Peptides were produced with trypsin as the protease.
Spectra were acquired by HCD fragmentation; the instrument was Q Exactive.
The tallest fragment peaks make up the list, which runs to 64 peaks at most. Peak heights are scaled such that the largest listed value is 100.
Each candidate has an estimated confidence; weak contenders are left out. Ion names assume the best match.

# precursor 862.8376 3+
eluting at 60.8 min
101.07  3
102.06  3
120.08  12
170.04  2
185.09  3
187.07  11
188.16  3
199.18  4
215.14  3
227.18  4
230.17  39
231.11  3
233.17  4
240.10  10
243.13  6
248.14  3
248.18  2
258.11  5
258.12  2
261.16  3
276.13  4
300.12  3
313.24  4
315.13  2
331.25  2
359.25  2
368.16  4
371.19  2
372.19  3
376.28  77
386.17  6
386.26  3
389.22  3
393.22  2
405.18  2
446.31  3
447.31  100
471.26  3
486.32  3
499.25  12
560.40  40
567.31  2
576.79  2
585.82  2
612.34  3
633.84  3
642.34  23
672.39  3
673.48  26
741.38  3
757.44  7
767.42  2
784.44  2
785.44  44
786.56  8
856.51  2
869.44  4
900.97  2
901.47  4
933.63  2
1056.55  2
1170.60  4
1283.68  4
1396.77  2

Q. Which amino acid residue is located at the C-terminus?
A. Lysine (K).

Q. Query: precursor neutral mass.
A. Taking the proton mass 1.00728 off the m/z and then multiplying by 3 gives 2585.491 Da.

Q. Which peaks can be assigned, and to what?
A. 376.28 -> y1, 447.31 -> y2, 560.40 -> y3, 673.48 -> y4, 786.56 -> y5, 933.63 -> y6, 300.12 -> b3, 785.44 -> b5, 393.22 -> b5^2, 1056.55 -> b8, 1170.60 -> b9, 1283.68 -> b10, 642.34 -> b10^2, 1396.77 -> b11, 900.97 -> b14^2, 359.25 -> y1-17, 767.42 -> b5-18, 576.79 -> b9-18^2, 757.44 -> a5, 185.09 -> int. PS, 187.07 -> int. GE, 199.18 -> int. LL-28, 215.14 -> int. LE-28, 227.18 -> int. LL, 233.17 -> int. FI-28, 240.10 -> int. EQ-18, 243.13 -> int. LE, 248.14 -> int. QF-28, 258.11 -> int. EQ, 261.16 -> int. FI, 276.13 -> int. QF, 315.13 -> int. GEQ, 371.19 -> int. LEQ, 386.17 -> int. PSSN, 389.22 -> int. QFI, 405.18 -> int. EQF, 486.32 -> int. QK(+229.16), 499.25 -> int. PSSNL, 612.34 -> int. PSSNLL, 672.39 -> int. GEQK(+229.16), 101.07 -> imm. Q, 102.06 -> imm. E, 120.08 -> imm. F, 230.17 -> cleaved tag, 901.47 -> b14^2+i

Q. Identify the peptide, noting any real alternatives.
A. {"(+42.01)-AGEQK(+229.16)PSSNLLEQFILLAK(+229.16)": "high, 99%"}

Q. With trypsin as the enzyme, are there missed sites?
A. None present.

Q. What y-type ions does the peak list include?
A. y1, y2, y3, y4, y5 and y6.